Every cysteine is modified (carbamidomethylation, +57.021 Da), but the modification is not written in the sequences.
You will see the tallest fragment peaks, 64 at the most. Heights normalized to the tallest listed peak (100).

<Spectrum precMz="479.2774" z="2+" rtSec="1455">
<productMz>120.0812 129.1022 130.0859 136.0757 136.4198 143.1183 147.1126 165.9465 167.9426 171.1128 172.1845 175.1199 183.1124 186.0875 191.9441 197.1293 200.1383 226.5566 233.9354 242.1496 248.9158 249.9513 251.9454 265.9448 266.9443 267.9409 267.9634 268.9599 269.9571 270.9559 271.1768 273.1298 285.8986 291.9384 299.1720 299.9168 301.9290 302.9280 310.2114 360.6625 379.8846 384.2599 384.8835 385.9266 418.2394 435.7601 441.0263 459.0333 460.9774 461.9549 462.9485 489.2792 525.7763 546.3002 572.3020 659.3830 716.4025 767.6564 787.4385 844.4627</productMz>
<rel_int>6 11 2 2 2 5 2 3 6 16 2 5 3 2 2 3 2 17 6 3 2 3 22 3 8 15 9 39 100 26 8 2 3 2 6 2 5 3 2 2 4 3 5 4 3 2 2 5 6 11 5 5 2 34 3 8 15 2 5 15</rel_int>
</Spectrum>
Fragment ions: a2 143.1183 | b2 171.1128 | y1 175.1199 | internal-GAG 186.0875 | b3 242.1496 | a4 271.1768 | b4 299.1720 | y4 418.2394 | y5 489.2792 | y6 546.3002 | y7 659.3830 | y8 716.4025 | y9 787.4385 | y10 844.4627
Best candidate: LGAGLGATAAR
Chance of being right: 99%
Mods: none | Elemental formula: C40H72N14O13 | Order not fixed by the main ion series: T8-A10

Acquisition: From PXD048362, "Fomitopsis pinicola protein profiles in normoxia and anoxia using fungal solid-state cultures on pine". The biological source of the sample is Fomitopsis pinicola. The sample was digested using trypsin. The instrument used was Orbitrap Exploris 480.